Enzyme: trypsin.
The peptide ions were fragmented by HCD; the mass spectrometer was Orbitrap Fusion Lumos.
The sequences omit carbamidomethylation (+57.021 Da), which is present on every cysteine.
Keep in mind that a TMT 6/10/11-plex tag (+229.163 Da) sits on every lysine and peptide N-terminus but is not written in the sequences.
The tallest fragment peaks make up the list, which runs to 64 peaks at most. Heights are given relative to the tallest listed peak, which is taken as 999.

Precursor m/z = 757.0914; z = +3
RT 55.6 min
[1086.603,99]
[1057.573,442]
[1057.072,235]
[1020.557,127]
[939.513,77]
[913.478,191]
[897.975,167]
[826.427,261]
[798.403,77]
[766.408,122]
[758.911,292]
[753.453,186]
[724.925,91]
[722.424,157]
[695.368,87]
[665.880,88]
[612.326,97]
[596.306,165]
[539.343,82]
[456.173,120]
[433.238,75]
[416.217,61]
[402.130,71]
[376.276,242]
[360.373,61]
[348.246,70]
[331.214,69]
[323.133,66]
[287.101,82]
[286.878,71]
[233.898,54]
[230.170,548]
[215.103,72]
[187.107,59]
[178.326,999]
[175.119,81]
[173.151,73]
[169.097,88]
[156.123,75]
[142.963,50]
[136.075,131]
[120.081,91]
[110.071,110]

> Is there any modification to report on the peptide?
No, nothing to report.

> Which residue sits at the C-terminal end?
K = lysine.

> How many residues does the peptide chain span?
The peptide is 14 residues long.

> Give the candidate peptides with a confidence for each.
- TSGHVDKFADFMVK [0.99]

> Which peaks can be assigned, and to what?
110.071 (imm. H) | 120.081 (imm. F) | 230.170 (cleaved tag) | 331.214 (b1) | 376.276 (y1) | 612.326 (b4) | 665.880 (b8^2+) | 722.424 (y8^2+) | 753.453 (y4) | 758.911 (b10^2+) | 826.427 (b6) | 897.975 (b12^2+) | 939.513 (y6)

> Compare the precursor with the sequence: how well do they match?
Calculated m/z 757.0921 implies an error of -0.9 ppm.

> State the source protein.
Glycine--tRNA ligase (GARS1, P41250), residues 191 to 204.

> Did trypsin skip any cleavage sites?
The chain stayed uncut after K7, which makes 1.